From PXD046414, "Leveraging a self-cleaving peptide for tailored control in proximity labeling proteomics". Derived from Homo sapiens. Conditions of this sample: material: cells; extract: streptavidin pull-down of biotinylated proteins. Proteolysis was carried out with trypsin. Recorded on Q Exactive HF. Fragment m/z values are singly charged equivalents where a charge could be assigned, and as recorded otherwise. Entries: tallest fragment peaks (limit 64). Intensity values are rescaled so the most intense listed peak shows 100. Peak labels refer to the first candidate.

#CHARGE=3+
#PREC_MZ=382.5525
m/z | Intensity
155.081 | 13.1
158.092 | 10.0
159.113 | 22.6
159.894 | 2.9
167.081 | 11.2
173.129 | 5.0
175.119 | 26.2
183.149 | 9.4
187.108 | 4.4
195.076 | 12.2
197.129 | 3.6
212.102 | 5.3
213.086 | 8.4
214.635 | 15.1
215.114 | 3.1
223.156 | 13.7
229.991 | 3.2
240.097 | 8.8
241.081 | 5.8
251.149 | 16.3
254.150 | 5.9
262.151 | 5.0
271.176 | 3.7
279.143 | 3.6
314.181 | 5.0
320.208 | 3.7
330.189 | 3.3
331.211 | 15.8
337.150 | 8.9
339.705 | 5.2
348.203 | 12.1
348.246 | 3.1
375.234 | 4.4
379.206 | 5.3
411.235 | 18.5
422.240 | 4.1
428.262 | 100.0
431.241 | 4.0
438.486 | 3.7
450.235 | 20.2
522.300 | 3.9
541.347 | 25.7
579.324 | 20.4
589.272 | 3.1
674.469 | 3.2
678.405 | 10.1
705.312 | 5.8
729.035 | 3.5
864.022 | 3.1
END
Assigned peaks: 175.119 (y1), 331.211 (y3), 428.262 (y4), 214.635 (y4^2), 541.347 (y5), 271.176 (y5^2), 678.405 (y6), 339.705 (y6^2), 158.092 (y1-17), 314.181 (y3-17), 411.235 (y4-17), 240.097 (b2-18), 241.081 (b2-17), 337.150 (b3-18), 450.235 (b4-18), 155.081 (internal PG), 223.156 (internal LH-28), 251.149 (internal LH), 254.150 (internal PGV), 348.203 (internal PLH)
Peptide call: QEPLHLPGVR (99%)
Monoisotopic mass: 1144.6353 Da
Share of listed intensity explained: 66%
Cleavages seen: 5 of 9
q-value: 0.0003
Protein match: Propionyl-CoA carboxylase alpha chain, mitochondrial (PCCA, P05165)
Protein positions: 421-430
Peptide ends: one end was not made by the enzyme